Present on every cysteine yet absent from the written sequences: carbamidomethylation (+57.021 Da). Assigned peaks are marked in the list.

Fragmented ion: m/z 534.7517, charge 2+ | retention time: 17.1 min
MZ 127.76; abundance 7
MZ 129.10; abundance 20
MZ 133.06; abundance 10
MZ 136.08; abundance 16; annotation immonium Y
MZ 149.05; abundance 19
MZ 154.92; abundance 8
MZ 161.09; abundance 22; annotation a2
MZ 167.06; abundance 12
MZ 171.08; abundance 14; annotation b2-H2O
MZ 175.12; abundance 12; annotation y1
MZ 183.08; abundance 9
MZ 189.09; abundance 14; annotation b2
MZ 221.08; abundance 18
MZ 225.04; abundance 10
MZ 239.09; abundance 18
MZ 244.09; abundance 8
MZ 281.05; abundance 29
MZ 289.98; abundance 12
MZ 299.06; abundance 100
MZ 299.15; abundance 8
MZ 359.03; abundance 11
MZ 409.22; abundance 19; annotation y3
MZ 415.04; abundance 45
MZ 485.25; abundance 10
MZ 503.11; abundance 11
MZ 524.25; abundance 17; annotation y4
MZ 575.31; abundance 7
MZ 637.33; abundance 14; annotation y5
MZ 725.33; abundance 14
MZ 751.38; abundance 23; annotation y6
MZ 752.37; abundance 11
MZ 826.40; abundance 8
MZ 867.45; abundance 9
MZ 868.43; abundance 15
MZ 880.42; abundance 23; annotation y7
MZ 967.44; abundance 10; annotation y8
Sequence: TSENIDYAR
Estimated confidence: confident
Theoretical neutral mass: 1067.4884 Da; Precursor error: +0.5 ppm; Share of listed intensity explained: 30%; Bond coverage: 7 of 8; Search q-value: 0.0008; Order not fixed by the main ion series: Y7-A8

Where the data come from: The protein sample was treated with trypsin for digestion. Spectra were acquired by HCD fragmentation; the instrument was LTQ Orbitrap Elite.